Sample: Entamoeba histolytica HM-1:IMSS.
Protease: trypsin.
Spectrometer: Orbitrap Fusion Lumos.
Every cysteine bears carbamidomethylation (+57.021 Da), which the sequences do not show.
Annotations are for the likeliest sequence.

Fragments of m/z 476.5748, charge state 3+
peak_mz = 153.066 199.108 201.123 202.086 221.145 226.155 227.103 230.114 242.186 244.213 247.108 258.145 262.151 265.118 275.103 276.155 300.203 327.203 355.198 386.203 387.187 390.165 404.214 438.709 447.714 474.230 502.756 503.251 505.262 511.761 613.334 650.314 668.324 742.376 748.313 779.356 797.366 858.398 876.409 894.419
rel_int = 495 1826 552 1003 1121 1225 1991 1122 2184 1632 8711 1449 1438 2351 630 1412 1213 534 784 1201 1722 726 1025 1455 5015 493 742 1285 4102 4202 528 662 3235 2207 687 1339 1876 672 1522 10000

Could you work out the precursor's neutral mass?
1426.703 Da, where the mass equals 3 times (m/z − 1.00728).

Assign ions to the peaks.
199.11,int. PE-CO
226.16,int. KP
227.10,int. PE
230.11,int. TQ
242.19,int. LK
258.15,y2-H2O
265.12,a2
275.10,b2-H2O
276.16,y2
355.20,int. KPE
386.20,y3-H2O
387.19,y3-NH3
390.17,int. PEY
404.21,y3
438.71,y7-H2O^2+
447.71,y7^2+
502.76,y8-H2O^2+
503.25,y8-NH3^2+
505.26,y4
511.76,y8^2+
613.33,b5-H2O
650.31,y5-H2O
668.32,y5
742.38,b6-H2O
748.31,int. PEYTQE
779.36,y6-H2O
797.37,y6
876.41,y7-H2O
894.42,y7

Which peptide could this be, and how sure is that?
EYLKPEYTQEK - secure, 99%